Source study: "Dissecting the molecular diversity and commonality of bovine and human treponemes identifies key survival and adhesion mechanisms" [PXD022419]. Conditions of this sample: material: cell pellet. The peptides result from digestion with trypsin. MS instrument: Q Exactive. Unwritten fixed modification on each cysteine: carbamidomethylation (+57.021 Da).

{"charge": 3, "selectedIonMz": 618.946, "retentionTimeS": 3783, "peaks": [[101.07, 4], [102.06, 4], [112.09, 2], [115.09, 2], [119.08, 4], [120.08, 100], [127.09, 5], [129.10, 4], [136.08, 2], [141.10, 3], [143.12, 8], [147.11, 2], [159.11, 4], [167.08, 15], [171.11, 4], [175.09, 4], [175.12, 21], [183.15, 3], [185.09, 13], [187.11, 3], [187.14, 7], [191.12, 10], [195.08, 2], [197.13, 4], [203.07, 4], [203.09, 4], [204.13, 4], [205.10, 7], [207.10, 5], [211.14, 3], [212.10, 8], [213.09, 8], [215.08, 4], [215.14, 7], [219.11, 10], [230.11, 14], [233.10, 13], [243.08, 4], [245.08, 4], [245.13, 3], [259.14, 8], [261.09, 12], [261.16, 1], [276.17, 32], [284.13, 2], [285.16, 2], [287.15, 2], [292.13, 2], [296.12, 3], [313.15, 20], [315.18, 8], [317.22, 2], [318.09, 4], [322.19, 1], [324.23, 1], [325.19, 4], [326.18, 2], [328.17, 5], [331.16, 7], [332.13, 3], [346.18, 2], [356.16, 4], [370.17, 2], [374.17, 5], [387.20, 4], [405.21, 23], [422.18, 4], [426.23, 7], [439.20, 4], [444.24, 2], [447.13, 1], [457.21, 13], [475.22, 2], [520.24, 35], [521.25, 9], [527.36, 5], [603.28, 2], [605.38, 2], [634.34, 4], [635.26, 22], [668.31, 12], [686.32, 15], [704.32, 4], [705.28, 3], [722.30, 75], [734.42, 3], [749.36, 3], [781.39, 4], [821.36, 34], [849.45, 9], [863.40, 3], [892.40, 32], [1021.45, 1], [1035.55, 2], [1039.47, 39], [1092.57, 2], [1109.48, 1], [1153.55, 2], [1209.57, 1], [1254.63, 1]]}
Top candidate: AMEFVAPDMNDIVCSR
Conf.: high, 99%
Elemental formula: C77H123N21O26S3 | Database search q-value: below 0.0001 | Protein match: Galactokinase (HMPREF9195_01691, A0AA87NRA7) | Protein positions: 318-333 | Residues whose order the peaks leave open: F4-P7, D8-M9, C14-S15
Ions assigned: y1 +R 175.12 | y3 +CS 422.18 | y4 +V 521.25 | y5 +I 634.34 | y6 +D 749.36 | y7 +N 863.40 | y9 +DM 1109.48 | y15²⁺ 892.40 | b2 +AM 203.09 | b3 +E 332.13 | y2-NH3 245.13 | a2 175.09 | internal-APD 284.13 | immonium E 102.06 | immonium R-NH3 112.09 | immonium F 120.08
Likely also present: EMITQTIFAVSDDETR, charge 3, m/z 619.30; its peaks: b2 261.09 | y2 276.17 | b3 374.17 | y3 405.21 | b4 475.22 | y4 520.24 | b5 603.28 | y5 635.26 | y6 722.30 | y7 821.36 | y9 1039.47